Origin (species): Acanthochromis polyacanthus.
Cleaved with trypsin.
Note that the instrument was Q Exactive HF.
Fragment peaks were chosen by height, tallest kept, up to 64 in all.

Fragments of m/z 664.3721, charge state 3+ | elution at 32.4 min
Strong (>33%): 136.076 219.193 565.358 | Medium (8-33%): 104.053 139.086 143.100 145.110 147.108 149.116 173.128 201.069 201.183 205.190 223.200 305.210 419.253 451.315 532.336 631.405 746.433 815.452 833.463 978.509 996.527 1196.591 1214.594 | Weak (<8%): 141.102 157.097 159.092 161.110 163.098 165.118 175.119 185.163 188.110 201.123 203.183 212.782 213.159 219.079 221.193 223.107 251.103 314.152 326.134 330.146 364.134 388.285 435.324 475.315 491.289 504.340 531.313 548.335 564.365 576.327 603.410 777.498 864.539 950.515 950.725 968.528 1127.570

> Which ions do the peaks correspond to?
136.076 = imm. Y, 565.358 = y2, 451.315 = y1, 104.053 = imm. M, 532.336 = b2, 833.463 = b5, 815.452 = b5-H2O, 746.433 = b4, 1196.591 = b8-H2O, 996.527 = b6, 419.253 = b1, 631.405 = b3, 305.210 = cleaved tag, 173.128 = internal-SI-CO, 978.509 = b6-H2O, 1214.594 = b8, 201.069 = internal-MS-H2O, 864.539 = y5, 201.123 = internal-SI, 504.340 = a2, 968.528 = a6, 1127.570 = b7, 223.107 = internal-SY-CO, 185.163 = internal-LV-CO, 219.079 = internal-MS, 213.159 = internal-LV, 548.335 = y2-NH3, 603.410 = a3, 251.103 = internal-SY

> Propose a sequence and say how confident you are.
1. (itraq8)-NLVDSYMSIVNK(itraq8) - 0.99

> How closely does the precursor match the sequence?
The theoretical value, m/z 664.3746, yields a relative error of -3.7 ppm.